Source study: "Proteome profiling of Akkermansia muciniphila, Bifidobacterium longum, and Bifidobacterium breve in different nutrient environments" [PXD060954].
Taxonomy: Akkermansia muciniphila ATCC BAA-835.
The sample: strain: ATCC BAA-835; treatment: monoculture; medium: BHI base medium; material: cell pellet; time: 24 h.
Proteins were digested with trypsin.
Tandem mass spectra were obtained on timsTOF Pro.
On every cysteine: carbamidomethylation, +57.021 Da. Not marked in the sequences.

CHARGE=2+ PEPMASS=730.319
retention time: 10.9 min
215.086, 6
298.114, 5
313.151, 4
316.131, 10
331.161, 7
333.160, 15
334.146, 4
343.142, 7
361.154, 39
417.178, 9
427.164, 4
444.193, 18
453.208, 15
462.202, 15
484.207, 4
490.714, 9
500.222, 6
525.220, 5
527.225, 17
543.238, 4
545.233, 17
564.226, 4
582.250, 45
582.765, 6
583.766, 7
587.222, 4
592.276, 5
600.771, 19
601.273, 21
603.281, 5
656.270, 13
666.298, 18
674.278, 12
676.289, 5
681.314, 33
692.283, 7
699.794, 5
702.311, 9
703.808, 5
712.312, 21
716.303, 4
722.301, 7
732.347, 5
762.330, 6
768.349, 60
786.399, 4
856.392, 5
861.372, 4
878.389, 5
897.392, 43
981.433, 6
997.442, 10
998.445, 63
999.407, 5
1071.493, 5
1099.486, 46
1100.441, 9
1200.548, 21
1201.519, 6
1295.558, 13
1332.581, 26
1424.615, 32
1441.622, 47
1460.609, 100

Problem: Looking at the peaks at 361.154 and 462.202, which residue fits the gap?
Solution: With a residue mass of 101.048, threonine (T) matches the gap of 101.048.

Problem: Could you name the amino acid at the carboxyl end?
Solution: Arginine, i.e. R.

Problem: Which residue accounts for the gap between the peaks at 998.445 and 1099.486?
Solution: The observed gap, 101.041, agrees with the residue mass of threonine (T), 101.048.

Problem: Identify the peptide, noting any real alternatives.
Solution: GAMTTTESVEYDR [confident]

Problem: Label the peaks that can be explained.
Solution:
y_3+: 453.208
y_4+: 582.250
y_5+: 681.314
y_6+: 768.349
y_7+: 897.392
y_8+: 998.445
y_9+: 1099.486
y_10+: 1200.548
y_10++: 600.771
y_11++: 666.298
b_4+: 361.154
b_5+: 462.202
b_7+: 692.283
b_9+: 878.389
y_8-H2O++: 490.714
b_4-H2O+: 343.142
b_5-H2O+: 444.193
b_6-H2O+: 545.233
b_7-H2O+: 674.278
a_4+: 333.160
y_10++ 13C: 601.273

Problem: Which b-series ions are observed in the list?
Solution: b4, b5, b7 and b9.